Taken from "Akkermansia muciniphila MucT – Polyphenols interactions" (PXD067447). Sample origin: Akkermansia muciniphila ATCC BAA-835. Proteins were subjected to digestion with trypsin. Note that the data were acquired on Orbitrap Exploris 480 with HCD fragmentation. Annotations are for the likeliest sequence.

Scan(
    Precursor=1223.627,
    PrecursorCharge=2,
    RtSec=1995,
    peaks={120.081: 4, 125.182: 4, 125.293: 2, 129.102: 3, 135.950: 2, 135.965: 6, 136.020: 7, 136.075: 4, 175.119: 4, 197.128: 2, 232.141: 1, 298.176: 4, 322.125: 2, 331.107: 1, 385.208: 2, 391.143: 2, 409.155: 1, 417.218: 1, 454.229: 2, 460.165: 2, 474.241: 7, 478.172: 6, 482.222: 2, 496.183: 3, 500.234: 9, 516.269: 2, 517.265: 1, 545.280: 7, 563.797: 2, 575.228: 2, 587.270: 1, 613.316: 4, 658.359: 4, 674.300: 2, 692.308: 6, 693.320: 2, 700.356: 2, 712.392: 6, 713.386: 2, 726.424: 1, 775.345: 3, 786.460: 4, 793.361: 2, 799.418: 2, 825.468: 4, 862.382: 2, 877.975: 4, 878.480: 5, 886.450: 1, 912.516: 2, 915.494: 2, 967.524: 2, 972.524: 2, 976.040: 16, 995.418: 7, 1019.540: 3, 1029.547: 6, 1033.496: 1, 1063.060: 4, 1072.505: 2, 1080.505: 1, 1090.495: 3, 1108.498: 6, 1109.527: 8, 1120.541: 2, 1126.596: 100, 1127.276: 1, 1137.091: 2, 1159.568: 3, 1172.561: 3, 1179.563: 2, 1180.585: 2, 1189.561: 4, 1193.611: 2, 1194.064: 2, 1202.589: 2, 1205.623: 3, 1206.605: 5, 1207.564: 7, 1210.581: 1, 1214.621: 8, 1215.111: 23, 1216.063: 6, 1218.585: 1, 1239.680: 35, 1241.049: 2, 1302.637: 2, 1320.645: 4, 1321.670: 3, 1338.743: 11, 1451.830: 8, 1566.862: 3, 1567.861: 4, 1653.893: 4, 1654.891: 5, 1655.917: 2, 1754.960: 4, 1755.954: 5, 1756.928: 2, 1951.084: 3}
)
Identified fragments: 175.119 (y1) | 417.218 (y4) | 474.241 (y5) | 545.280 (y6) | 658.359 (y7) | 786.460 (y8) | 915.494 (y9) | 972.524 (y10) | 1029.547 (y11) | 1126.596 (y12) | 563.797 (y12++) | 1239.680 (y13) | 1338.743 (y14) | 1451.830 (y15) | 726.424 (y15++) | 1566.862 (y16) | 1653.893 (y17) | 1754.960 (y18) | 877.975 (y18++) | 1951.084 (y20) | 976.040 (y20++) | 1019.540 (y21++) | 1063.060 (y22++) | 322.125 (b3) | 409.155 (b4) | 496.183 (b5) | 692.308 (b7) | 793.361 (b8) | 995.418 (b10) | 1108.498 (b11) | 1207.564 (b12) | 1320.645 (b13) | 967.524 (y20-NH3++) | 391.143 (b4-H2O) | 478.172 (b5-H2O) | 575.228 (b6-H2O) | 674.300 (b7-H2O) | 775.345 (b8-H2O) | 862.382 (b9-H2O) | 1090.495 (b11-H2O) | 1189.561 (b12-H2O) | 1302.637 (b13-H2O) | 886.450 (b18-NH3++) | 1080.505 (a11) | 1214.621 (precursor-H2O++) | 1215.111 (precursor-NH3++) | 197.128 (int. PV) | 298.176 (int. PVT) | 385.208 (int. SPVT) | 500.234 (int. PVTSD) | 613.316 (int. PVTSDL) | 120.081 (imm(F)) | 878.480 (y18++ iso1) | 1567.861 (y16 iso1) | 1654.891 (y17 iso1) | 1755.954 (y18 iso1)
Peptide call: ACFSSPVTSDLVLPGGEKLAGGGQR
Confidence: almost certain
Elemental formula: C105H172N30O35S; Calculated monoisotopic mass: 2445.2322 Da; Intensity explained: 77%; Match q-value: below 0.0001; Protein match: Lipoate-protein ligase A-like protein (Amuc_1526, B2ULG0); Species: Akkermansia muciniphila